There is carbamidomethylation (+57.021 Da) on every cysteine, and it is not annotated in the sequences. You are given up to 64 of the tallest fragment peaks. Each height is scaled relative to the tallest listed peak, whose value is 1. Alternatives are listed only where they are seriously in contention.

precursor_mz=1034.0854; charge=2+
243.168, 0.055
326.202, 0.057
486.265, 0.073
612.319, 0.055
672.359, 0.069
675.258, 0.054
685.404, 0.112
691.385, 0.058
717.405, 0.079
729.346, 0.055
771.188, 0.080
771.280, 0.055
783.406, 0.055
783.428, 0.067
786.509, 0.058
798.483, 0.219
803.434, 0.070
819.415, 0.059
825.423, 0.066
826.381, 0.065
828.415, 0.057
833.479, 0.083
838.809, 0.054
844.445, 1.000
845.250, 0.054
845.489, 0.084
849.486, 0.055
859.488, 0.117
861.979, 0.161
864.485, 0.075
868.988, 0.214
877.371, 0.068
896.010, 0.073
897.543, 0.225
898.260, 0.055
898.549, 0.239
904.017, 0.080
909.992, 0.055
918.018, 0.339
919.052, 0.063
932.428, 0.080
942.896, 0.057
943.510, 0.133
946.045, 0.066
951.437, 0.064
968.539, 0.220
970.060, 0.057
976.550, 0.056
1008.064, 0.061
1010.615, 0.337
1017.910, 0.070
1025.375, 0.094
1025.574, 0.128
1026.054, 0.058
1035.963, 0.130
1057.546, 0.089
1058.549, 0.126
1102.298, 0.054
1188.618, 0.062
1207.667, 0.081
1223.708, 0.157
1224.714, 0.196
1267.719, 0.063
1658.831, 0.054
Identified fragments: 844.445: y8, 943.510: y9, 1057.546: y10, 685.404: b6, 798.483: b7, 897.543: b8, 1010.615: b9, 1223.708: b11, 918.018: b17++, 968.539: b18++, 859.488: b16-H2O++, 1025.574: precursor-NH3++, 898.549: b8 isotope, 1224.714: b11 isotope
Rank 1: VQSLKEIVINVPEQSAVTL, 90%
Modified residues: none | Formula: C92H159N23O30 | Share of listed intensity explained: 49% | Bonds covered: 8 of 18 | Observed mass: 2066.156 Da | Stretches of unproven order: V1-E6, P12-V17

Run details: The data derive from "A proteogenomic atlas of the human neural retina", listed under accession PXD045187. The sample was obtained from Homo sapiens. Protease for the digest: chymotrypsin. Tandem mass spectra were obtained on timsTOF Pro 2.